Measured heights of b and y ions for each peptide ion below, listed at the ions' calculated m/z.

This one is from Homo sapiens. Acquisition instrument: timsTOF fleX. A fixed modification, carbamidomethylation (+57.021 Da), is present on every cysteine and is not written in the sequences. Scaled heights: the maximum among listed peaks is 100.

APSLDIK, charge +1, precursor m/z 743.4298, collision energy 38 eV
484.240 100 b(5)
488.308 10 y(4)
575.340 51 y(5)
597.324 19 b(6)
672.393 47 y(6)

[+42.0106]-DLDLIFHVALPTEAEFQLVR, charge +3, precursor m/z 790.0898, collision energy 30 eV
687.375 68 y(12)++
789.414 100 b(14)++
791.441 31 y(6)
991.521 88 y(8)
1066.557 65 b(9)
1097.575 47 b(19)++
1189.621 64 y(10)

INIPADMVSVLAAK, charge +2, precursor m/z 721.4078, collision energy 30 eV
228.134 94 b(2)
341.218 72 b(3)
509.308 70 b(5)
588.372 28 y(6)
624.335 20 b(6)
687.440 83 y(7)
933.507 22 y(9)
1004.544 33 y(10)
1101.597 100 y(11)
1214.681 65 y(12)

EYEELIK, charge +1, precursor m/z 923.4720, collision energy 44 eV
373.281 89 y(3)
502.324 100 y(4)
551.198 73 b(4)
664.282 58 b(5)
777.367 81 b(6)

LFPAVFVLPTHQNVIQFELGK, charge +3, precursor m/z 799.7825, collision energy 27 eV
528.318 47 b(5)
675.386 47 b(6)
732.904 56 b(13)++
755.904 94 y(13)++
774.455 100 b(7)
812.446 82 y(14)++
887.539 47 b(8)
985.049 56 y(17)++
1069.094 79 y(19)++

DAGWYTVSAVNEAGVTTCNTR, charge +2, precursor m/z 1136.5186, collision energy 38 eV
593.235 61 b(5)
651.288 45 y(5)
694.283 60 b(6)
752.336 100 y(6)
793.352 50 b(7)
880.384 49 b(8)
1108.505 46 y(10)

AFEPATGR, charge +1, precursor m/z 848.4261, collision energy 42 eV
333.188 59 y(3)
404.225 81 y(4)
445.208 100 b(4)
501.278 93 y(5)
516.245 66 b(5)

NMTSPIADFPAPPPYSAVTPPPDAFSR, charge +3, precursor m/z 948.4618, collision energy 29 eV
246.091 26 b(2)
443.725 7 y(8)++
494.248 55 y(9)++
595.283 25 y(5)
644.307 34 b(6)
692.336 23 y(6)
715.344 41 b(7)
789.389 53 y(7)
801.402 30 y(15)++
830.371 27 b(8)
849.928 39 y(16)++
886.442 100 y(8)
933.973 46 y(18)++
977.440 19 b(9)
987.489 44 y(9)
1007.507 63 y(19)++
1074.492 39 b(10)
1086.558 39 y(10)
1145.530 32 b(11)
1157.595 14 y(11)
1205.608 30 y(23)++
1242.582 7 b(12)
1244.627 25 y(12)

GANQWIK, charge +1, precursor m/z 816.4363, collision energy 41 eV
243.109 66 b(3)
446.276 36 y(3)
557.247 70 b(5)
574.335 29 y(4)
670.331 100 b(6)
688.378 73 y(5)
759.415 27 y(6)

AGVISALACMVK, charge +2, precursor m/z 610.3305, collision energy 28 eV
341.218 33 b(4)
428.250 48 b(5)
499.287 88 b(6)
537.252 53 y(4)
608.289 71 y(5)
612.372 73 b(7)
683.409 27 b(8)
721.374 20 y(6)
792.411 48 y(7)
879.443 92 y(8)
992.527 100 y(9)
1073.548 90 b(11)
1148.617 62 y(11)

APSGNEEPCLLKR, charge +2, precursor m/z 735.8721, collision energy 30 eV
529.382 87 y(4)
685.279 70 b(7)
786.465 92 y(6)
915.508 94 y(7)
1044.551 26 y(8)
1055.446 100 b(10)
1158.594 74 y(9)
1302.647 49 y(11)

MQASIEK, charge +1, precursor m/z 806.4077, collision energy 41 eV
260.106 40 b(2)
276.155 20 y(2)
331.143 64 b(3)
389.239 60 y(3)
418.175 100 b(4)
476.271 83 y(4)
531.260 20 b(5)
547.309 58 y(5)
660.302 32 b(6)
675.367 29 y(6)

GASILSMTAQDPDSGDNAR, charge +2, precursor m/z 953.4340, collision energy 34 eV
360.199 45 y(3)
475.226 100 y(4)
660.339 63 b(7)
946.386 35 y(9)
1074.445 59 y(10)
1431.642 71 b(15)
1546.669 19 b(16)